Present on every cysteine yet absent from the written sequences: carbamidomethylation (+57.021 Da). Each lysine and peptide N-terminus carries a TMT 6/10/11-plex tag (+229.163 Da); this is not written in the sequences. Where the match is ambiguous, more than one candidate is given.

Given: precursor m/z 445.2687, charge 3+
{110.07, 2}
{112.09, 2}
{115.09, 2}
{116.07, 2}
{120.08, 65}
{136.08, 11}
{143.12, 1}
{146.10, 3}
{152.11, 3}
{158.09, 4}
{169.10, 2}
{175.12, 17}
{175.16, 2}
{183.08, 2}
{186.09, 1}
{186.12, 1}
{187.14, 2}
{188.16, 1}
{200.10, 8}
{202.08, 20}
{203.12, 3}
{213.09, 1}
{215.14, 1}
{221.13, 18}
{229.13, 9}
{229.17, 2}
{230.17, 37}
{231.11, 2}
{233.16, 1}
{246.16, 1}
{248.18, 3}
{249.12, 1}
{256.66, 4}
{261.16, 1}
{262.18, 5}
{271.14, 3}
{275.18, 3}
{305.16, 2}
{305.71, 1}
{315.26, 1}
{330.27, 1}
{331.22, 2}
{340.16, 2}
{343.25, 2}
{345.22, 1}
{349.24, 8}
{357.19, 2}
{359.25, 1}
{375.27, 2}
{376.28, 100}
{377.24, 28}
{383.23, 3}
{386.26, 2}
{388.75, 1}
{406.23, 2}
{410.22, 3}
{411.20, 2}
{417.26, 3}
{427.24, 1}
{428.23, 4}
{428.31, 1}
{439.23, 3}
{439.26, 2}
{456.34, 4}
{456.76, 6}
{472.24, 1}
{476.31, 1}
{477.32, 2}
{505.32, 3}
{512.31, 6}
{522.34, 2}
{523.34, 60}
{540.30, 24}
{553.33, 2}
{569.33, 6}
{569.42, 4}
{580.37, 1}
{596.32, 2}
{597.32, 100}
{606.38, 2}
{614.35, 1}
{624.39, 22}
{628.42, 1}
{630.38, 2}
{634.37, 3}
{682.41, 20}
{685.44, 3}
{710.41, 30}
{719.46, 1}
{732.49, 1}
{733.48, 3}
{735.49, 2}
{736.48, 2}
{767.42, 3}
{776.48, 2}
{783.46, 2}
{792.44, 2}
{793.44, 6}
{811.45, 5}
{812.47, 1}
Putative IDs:
#1 FYGLTFK (very likely)
Mods: only the fixed ones
Calculated monoisotopic mass: 1332.7848 Da
Matched intensity: 74%
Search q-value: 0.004
Matched peaks: 376.28 y1, 523.34 y2, 262.18 y2++, 624.39 y3, 377.24 b1, 540.30 b2, 597.32 b3, 710.41 b4, 811.45 b5, 359.25 y1-NH3, 606.38 y3-H2O, 719.46 y4-H2O, 776.48 y5-H2O, 388.75 y5-H2O++, 793.44 b5-H2O, 349.24 a1, 512.31 a2, 569.33 a3, 682.41 a4, 783.46 a5, 439.26 p-H2O+++, 187.14 internal LT-CO, 215.14 internal LT, 221.13 internal TF-CO, 231.11 internal TF-H2O, 249.12 internal TF, 120.08 Imm-F, 136.08 Imm-Y, 230.17 intact tag

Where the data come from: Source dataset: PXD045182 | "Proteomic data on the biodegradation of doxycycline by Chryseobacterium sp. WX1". The biological material was derived from Chryseobacterium sp. P567. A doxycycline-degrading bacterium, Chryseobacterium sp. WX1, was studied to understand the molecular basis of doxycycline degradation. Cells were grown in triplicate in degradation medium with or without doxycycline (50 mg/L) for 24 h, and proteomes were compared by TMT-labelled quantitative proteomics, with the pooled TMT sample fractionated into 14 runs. Sample conditions: strain: WX1; material: cells; time: 24 h; medium: doxycycline degradation medium. The digest was prepared with trypsin. Instrument: Orbitrap Exploris 480 (fragmentation by HCD).